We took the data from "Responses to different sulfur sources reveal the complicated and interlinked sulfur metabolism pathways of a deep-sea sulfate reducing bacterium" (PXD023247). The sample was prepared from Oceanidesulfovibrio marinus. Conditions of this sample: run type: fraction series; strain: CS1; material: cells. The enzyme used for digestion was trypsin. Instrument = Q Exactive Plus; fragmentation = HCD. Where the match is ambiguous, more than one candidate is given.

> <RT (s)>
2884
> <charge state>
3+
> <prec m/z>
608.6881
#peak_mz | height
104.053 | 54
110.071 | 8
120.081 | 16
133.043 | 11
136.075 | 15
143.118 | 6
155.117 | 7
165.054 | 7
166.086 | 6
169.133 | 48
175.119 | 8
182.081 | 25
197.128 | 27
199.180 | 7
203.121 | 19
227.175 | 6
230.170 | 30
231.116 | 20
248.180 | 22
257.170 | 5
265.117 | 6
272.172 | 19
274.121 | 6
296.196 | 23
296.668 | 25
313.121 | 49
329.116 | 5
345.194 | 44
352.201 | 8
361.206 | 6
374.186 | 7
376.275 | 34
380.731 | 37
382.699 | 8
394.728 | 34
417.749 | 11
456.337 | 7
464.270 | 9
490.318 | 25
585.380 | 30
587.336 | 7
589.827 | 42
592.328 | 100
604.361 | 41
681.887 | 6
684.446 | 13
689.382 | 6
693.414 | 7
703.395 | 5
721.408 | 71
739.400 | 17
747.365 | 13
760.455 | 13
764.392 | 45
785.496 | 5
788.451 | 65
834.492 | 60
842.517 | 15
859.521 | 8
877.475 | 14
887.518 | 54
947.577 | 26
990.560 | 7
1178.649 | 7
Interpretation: [TMT6plex]-GAYSLILLC[Carbamidomethyl]NNK[TMT6plex]
Assignment confidence: 0.99
Modified residues: a TMT 6/10/11-plex tag on the N-terminus, carbamidomethylation on C9 and a TMT 6/10/11-plex tag on K12 | Formula: C76[13C]8H140N18[15N]2O22S | Precursor mass error: +2.4 ppm | Matched intensity: 31% | Protein's organism: Oceanidesulfovibrio marinus | Order not shown by the fragments: G1-L5
Annotated peaks: C(cam) immonium 133.043 | Y immonium 136.075 | intact tag 230.170 | y4-17(2+) 374.186 | y1 376.275 | y4(2+) 382.699 | y2 490.318 | y3-17 587.336 | y3 604.361 | a5 693.414 | b5-18 703.395 | b5 721.408 | y4-17 747.365 | y4 764.392 | b6 834.492 | y5 877.475 | b7 947.577 | y6 990.560